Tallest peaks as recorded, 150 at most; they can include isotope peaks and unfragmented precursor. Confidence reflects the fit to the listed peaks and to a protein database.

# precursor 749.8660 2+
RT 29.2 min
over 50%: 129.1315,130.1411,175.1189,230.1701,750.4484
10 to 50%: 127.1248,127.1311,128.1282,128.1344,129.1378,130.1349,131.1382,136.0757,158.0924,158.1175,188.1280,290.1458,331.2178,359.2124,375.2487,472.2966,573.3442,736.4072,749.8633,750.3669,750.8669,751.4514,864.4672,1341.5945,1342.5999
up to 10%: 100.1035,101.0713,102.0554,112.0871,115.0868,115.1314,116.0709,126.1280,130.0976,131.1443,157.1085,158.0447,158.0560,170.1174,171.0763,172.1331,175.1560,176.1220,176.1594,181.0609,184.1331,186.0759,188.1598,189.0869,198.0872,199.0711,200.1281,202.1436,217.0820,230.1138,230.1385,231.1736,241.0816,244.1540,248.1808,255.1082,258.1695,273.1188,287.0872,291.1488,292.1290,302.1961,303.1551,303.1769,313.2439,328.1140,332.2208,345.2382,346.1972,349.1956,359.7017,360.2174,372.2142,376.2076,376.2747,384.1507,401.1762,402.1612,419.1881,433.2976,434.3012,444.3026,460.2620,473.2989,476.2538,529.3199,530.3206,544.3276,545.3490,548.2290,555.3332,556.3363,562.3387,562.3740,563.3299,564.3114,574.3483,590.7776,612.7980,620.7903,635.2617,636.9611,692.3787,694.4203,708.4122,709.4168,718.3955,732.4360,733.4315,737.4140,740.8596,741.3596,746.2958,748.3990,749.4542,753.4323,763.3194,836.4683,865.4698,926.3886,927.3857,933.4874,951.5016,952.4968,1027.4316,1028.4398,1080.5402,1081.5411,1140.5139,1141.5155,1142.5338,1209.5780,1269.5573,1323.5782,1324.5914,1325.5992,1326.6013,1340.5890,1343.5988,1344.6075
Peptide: [TMT6plex]-ELTYQSEEDR (confidence 99%)
PTMs: a TMT 6/10/11-plex tag on the N-terminus | Molecular formula: C60[13C]4H100N15[15N]O25 | Calculated mass: 1497.7150 Da | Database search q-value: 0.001 | From protein: Myosin-3 (Myh3, P13541) | Location: 1850-1859 | Neutral mass: 1497.717 Da | Order not fixed by the main ion series: none
Fragment ions: 130.1411 [tag reporter]; 175.1189 [y1]; 129.1315 [tag reporter]; 230.1701 [tag ion]; 359.2124 [b1]; 749.8633 [p++]; 128.1282 [tag reporter]; 573.3442 [b3]; 128.1344 [tag reporter]; 750.3669 [p++ M+1]; 130.1349 [tag reporter]; 127.1311 [tag reporter]; 290.1458 [y2]; 131.1382 [tag reporter]; 129.1378 [tag reporter]; 127.1248 [tag reporter]; 472.2966 [b2]; 331.2178 [a1]; 750.8669 [p++ M+2]; 158.0924 [y1-NH3]; 864.4672 [b5]; 736.4072 [b4]; 136.0757 [Y immonium]; 419.1881 [y3]; 555.3332 [b3-H2O]; 1140.5139 [y9]; 112.0871 [R-NH3 immonium]; 273.1188 [y2-NH3]; 102.0554 [E immonium]; 865.4698 [b5 M+1]; 126.1280 [tag reporter]; 1027.4316 [y8]; 574.3483 [b3 M+1]; 718.3955 [b4-H2O]; 1141.5155 [y9 M+1]; 926.3886 [y7]; 360.2174 [b1 M+1]; 951.5016 [b6]; 473.2989 [b2 M+1]; 444.3026 [a2]; 217.0820 [internal SE]; 1080.5402 [b7]; 231.1736 [tag ion M+1]; 131.1443 [tag reporter]; 737.4140 [b4 M+1]; 708.4122 [a4]; 763.3194 [y6]; 556.3363 [b3-H2O M+1]; 176.1220 [y1 M+1]; 933.4874 [b6-H2O]; 635.2617 [y5]; 1081.5411 [b7 M+1]; 189.0869 [internal SE-CO]; 545.3490 [a3]; 157.1085 [y1-H2O]; 332.2208 [a1 M+1]; 291.1488 [y2 M+1]; 548.2290 [y4]; 199.0711 [internal SE-H2O]; 927.3857 [y7 M+1]; 101.0713 [Q immonium]; 1209.5780 [b8]; 952.4968 [b6 M+1]; 1028.4398 [y8 M+1]; 746.2958 [y6-NH3]; 402.1612 [y3-NH3]; 836.4683 [a5]; 401.1762 [y3-H2O]; 740.8596 [p-H2O++]; 292.1290 [internal YQ]; 709.4168 [a4 M+1]

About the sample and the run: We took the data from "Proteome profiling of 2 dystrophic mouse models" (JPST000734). The sample analysed here came from Mus musculus. For digestion, trypsin was used. Measured on Q Exactive (HCD).